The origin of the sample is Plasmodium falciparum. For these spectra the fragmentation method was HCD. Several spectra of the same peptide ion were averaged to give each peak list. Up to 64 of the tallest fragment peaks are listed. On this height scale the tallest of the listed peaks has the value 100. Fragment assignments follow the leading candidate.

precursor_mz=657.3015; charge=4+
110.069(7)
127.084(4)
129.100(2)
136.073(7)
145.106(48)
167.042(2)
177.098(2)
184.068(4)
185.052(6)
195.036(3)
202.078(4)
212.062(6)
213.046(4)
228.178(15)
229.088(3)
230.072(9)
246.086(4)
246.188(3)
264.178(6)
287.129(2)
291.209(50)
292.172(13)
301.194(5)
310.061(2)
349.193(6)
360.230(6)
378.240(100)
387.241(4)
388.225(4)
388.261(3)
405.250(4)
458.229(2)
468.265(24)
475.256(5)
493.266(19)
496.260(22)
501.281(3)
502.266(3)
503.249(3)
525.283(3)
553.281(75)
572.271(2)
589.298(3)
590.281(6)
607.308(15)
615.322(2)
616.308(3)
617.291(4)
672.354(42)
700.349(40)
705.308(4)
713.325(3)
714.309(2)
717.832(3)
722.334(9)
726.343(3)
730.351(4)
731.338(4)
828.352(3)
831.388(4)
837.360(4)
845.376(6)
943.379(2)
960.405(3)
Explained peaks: {"y1 +K(+144.10)": 291.209, "y2 +S": 378.240, "y3 +D": 493.266, "y4 +N": 607.308, "y5 +D": 722.334, "y6 +D": 837.360, "y10^2": 726.343, "b1 +(+144.10)-F": 292.172, "b2 +G": 349.193, "b3 +F": 496.260, "b4 +G": 553.281, "b5 +F": 700.349, "b6 +M": 831.388, "y2-H2O": 360.230, "y3-H2O": 475.256, "y4-H2O": 589.298, "y4-NH3": 590.281, "y5-NH3": 705.308, "y10-NH3^2": 717.832, "a1": 264.178, "a3": 468.265, "a4": 525.283, "a5": 672.354, "int ND-CO": 202.078, "int NN": 229.088, "int ND": 230.072, "int MN": 246.086, "int K(+144.10)N": 387.241, "int DK(+144.10)": 388.225, "int K(+144.10)NN": 501.281, "int DK(+144.10)N": 502.266, "int DDK(+144.10)": 503.249, "int K(+144.10)NNN": 615.322, "int DK(+144.10)NN": 616.308, "int NDDK(+144.10)": 617.291, "intact tag": 145.106}
Proposed peptides:
* (+144.10)-FGFGFMNDDK(+144.10)NNNDDNDSK(+144.10) 0.99
PTMs: an iTRAQ 4-plex tag on the N-terminus, an iTRAQ 4-plex tag on K10 and an iTRAQ 4-plex tag on K19
Calculated mass: 2625.1767 Da
Share of listed intensity explained: 83%
Order not shown by the fragments: N7-D9, K10-N13